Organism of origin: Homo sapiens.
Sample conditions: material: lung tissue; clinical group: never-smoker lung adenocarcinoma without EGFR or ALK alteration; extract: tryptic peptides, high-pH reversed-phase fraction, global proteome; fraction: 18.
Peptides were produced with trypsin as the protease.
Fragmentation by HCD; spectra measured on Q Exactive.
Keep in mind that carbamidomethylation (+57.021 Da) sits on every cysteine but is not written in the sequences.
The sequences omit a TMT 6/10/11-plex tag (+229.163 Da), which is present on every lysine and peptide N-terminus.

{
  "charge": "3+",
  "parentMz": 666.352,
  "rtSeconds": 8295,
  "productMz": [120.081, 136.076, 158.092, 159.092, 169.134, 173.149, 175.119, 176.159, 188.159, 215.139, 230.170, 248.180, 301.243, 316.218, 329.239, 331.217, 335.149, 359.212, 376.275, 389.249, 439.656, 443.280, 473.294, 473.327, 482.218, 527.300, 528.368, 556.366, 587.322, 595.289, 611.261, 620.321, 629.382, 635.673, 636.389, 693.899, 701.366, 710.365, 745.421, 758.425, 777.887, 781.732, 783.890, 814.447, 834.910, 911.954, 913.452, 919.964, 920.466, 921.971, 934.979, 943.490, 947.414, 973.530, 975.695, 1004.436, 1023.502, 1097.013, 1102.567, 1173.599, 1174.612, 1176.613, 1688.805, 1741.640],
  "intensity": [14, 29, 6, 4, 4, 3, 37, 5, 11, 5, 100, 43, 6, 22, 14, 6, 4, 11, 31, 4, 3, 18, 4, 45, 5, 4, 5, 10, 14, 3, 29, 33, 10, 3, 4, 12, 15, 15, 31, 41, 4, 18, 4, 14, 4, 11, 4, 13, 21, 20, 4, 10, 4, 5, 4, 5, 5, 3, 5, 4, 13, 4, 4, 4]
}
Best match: VNISDGVKDEFCR
Estimated probability: 90%
Matched intensity: 42% | Bond coverage: 9 of 12 | Organism: Homo sapiens | Precursor neutral mass: 1996.034 Da | Order not fixed by the main ion series: S4-D5, G6-K8
Assigned peaks: [(120.081, "imm F"), (158.092, "y1-17"), (175.119, "y1"), (230.170, "tag ion"), (301.243, "a1"), (329.239, "b1"), (335.149, "y2"), (443.280, "b2"), (482.218, "y3"), (528.368, "a3"), (556.366, "b3"), (611.261, "y4"), (620.321, "y8^2+"), (629.382, "internal DGVK"), (636.389, "b8^2+"), (693.899, "b9^2+"), (758.425, "b5"), (777.887, "y11^2+"), (834.910, "y12^2+")]